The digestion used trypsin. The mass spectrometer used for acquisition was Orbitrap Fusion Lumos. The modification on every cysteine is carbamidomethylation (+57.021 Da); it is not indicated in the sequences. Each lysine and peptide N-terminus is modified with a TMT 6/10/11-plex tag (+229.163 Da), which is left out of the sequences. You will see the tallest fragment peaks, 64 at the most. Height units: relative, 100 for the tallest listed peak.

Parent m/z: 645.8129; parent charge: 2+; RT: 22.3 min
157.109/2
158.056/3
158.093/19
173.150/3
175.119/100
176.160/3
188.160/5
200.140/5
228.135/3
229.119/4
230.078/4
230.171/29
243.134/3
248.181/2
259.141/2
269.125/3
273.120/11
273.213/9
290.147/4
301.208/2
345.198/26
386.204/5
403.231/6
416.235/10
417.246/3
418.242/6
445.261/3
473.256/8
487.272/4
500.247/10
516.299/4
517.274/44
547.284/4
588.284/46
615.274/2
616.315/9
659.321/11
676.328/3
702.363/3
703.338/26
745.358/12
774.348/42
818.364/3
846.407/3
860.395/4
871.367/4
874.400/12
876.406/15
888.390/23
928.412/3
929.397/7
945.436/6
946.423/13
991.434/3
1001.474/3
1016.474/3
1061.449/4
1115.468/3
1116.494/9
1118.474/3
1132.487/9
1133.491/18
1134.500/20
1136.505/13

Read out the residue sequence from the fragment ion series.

In neutral form, the 2+ precursor at m/z 645.8129 has a mass of 1289.611 Da.

Reading the y ions from the C-terminus, with water plus a proton (19.018) as the start:
y1 175.119: +156.101 = R
y2 290.147: +115.028 = D
y3 403.231: +113.084 = L/I
y4 517.274: +114.043 = N
y ion 703.338: +186.064 = a gap that may be W, or A + D, or E + G (this step gives no order)
y ion 818.364: +115.026 = D
y ion 946.423: +128.059 = Q
Mass difference, last y ion to MH+: 344.20 = D with the terminal +229.16

b ions, from the N-terminus, starting at a proton (1.007):
b1 345.198: +344.191 = D with the terminal +229.16
b2 473.256: +128.058 = Q
b3 588.284: +115.028 = D
b4 659.321: +71.037 = A
b5 774.348: +115.027 = D
b6 888.390: +114.042 = N
b7 1001.474: +113.084 = L/I
b8 1116.494: +115.020 = D
Subtract the last b ion from the whole peptide (MH+, less water): 156.11 = R

DQDADNLDR, calculated mass 1289.605 Da, is the peptide that was matched. Caveat: nothing in these steps tells L from I.

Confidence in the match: 99%
Assignments:
- 175.119: y1 +R
- 290.147: y2 +D
- 403.231: y3 +L
- 517.274: y4 +N
- 259.141: y4 2+
- 703.338: y6 +AD
- 818.364: y7 +D
- 946.423: y8 +Q
- 345.198: b1 +D
- 473.256: b2 +Q
- 588.284: b3 +D
- 659.321: b4 +A
- 774.348: b5 +D
- 888.390: b6 +N
- 1001.474: b7 +L
- 1116.494: b8 +D
- 157.109: y1-H2O
- 158.093: y1-NH3
- 273.120: y2-NH3
- 386.204: y3-NH3
- 500.247: y4-NH3
- 615.274: y5-NH3
- 928.412: y8-H2O
- 929.397: y8-NH3
- 871.367: b6-NH3
- 445.261: a2
- 860.395: a6
- 200.140: int. NL-CO
- 228.135: int. NL
- 229.119: int. LD
- 230.078: int. DN
- 230.171: tag ion
Probably co-isolated: ADAEEEAATR, 2+, precursor 646.32. Ions: b2 416.235, y4 418.242, b3 487.272, y5 547.284, b4 616.315, y6 676.328, b5 745.358, b6 874.400, y8 876.406, b7 945.436, y9 991.434, b8 1016.474